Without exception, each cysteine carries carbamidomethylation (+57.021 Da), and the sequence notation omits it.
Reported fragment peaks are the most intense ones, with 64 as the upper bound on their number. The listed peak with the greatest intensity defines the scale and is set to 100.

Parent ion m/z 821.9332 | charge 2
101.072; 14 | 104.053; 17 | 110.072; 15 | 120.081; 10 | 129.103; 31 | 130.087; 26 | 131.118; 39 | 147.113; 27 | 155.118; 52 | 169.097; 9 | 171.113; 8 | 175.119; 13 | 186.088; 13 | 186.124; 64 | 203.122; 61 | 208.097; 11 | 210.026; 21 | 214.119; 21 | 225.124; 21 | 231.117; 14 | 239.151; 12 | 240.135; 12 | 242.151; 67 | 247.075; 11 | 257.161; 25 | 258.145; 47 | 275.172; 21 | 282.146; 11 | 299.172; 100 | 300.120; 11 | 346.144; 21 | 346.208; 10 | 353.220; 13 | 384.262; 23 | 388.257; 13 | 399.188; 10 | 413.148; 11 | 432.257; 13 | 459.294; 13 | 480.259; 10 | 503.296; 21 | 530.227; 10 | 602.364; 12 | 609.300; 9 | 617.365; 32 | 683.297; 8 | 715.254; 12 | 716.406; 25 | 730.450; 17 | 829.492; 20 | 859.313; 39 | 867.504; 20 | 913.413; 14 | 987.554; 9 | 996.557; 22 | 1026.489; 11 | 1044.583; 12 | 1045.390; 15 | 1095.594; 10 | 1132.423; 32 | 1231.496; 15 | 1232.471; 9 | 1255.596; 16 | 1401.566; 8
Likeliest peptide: VMDTTVEHISAALQK (prob. 90%)
PTMs: none | Chemical formula: C70H119N19O24S | Explained intensity: 36% | Species: Neurospora crassa
Assigned peaks: 147.113 (y(1)), 275.172 (y(2)), 388.257 (y(3)), 459.294 (y(4)), 617.365 (y(6)), 730.450 (y(7)), 867.504 (y(8)), 996.557 (y(9)), 231.117 (b(2)), 346.144 (b(3)), 913.413 (b(8)), 1026.489 (b(9)), 1255.596 (b(12)), 129.103 (y(1)-H2O), 130.087 (y(1)-NH3), 257.161 (y(2)-H2O), 258.145 (y(2)-NH3), 530.227 (b(5)-H2O), 203.122 (a(2)), 101.072 (immonium Q), 104.053 (immonium M), 110.072 (immonium H)

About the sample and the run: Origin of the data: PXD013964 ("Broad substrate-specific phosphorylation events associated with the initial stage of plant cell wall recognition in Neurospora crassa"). The sample material stems from Neurospora crassa. Mycelia lysed, reduced, alkylated, trypsin digested, C18 desalted; 200 µg peptides enriched for phosphopeptides by Fe3+-NTA IMAC; label-free LC-MS/MS on Q Exactive (HF) for global and phospho-proteome. The proteins were cleaved with trypsin.